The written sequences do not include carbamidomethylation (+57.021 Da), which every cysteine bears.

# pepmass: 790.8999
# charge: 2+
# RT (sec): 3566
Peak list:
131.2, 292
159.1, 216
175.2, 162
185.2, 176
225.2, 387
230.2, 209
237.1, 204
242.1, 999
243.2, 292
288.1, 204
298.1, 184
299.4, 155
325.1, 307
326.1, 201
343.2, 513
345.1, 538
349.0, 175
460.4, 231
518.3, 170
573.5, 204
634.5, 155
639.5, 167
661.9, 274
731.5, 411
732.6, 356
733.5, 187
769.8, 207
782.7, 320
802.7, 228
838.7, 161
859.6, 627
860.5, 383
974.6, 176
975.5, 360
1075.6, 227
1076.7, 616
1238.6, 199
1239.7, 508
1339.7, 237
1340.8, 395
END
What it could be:
* IQTYTDGASALDGLR [very strong, 99%]
Molecular formula: C67H109N19O25
Precursor error: +0.7 ppm
Bonds covered: 12 of 14
Organism: Methylorubrum extorquens
Neutral mass: 1579.785 Da
Residues the ladder does not order: I1-Q2, S9-A10
Ion assignments: 175.2 [y1] | 225.2 [b2-NH3] | 242.1 [b2] | 288.1 [y2] | 343.2 [b3] | 345.1 [y3] | 460.4 [y4] | 573.5 [y5] | 731.5 [y7] | 802.7 [y8] | 859.6 [y9] | 860.5 [y9 13C] | 974.6 [y10] | 1075.6 [y11] | 1238.6 [y12] | 1339.7 [y13]

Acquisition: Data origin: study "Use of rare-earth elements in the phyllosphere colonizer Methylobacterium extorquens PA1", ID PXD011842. Species: Methylorubrum extorquens PA1. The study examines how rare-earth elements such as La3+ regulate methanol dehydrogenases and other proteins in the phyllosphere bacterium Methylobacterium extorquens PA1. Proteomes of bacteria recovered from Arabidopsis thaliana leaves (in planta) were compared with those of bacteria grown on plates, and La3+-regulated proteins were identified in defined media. Sample details: strain: PA1; material: bacterial cells. Proteolytic enzyme: trypsin. Instrument = Orbitrap Fusion; fragmentation = HCD. Fragments were measured at unit resolution, so match them within 0.5 m/z.